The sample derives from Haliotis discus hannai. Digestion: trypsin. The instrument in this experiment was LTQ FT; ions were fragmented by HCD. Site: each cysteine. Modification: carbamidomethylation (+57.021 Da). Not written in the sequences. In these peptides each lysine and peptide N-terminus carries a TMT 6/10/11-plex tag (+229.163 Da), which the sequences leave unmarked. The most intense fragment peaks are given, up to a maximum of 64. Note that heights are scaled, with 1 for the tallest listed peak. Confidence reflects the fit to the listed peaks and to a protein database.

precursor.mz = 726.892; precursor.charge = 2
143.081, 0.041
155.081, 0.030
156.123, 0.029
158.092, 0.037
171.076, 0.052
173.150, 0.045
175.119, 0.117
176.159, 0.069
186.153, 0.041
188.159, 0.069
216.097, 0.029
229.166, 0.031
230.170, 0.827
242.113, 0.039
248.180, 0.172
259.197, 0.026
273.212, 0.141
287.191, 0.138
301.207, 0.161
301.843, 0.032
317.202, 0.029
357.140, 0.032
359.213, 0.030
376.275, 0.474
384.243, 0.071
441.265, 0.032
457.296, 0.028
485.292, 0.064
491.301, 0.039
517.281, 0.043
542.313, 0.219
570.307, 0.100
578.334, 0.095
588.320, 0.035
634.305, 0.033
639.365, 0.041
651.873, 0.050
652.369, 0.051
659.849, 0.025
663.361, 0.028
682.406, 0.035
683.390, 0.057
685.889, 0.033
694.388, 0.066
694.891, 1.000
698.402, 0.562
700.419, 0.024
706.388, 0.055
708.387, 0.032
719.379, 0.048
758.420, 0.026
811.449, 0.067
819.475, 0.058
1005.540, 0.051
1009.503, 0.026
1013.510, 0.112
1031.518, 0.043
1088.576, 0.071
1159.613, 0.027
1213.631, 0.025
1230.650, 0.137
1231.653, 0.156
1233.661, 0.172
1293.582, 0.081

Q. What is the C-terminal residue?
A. K, lysine.

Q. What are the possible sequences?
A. AM(ox)GELQSDK
Confidence in the match: 0.99

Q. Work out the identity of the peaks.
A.
m/z 694.891: parent-CH4SO++
m/z 230.170: whole tag
m/z 376.275: y1+
m/z 301.207: b1+
m/z 273.212: a1+
m/z 1013.510: b8-CH4SO+
m/z 570.307: b4-CH4SO+
m/z 578.334: y3+
m/z 384.243: b2-CH4SO+
m/z 1088.576: y8-CH4SO+
m/z 811.449: b6-CH4SO+
m/z 819.475: y5+
m/z 683.390: b5-CH4SO+
m/z 706.388: y4+
m/z 1005.540: y7+
m/z 491.301: y2+
m/z 634.305: b4+
m/z 441.265: b3-CH4SO+

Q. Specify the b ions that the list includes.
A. b1 and b4.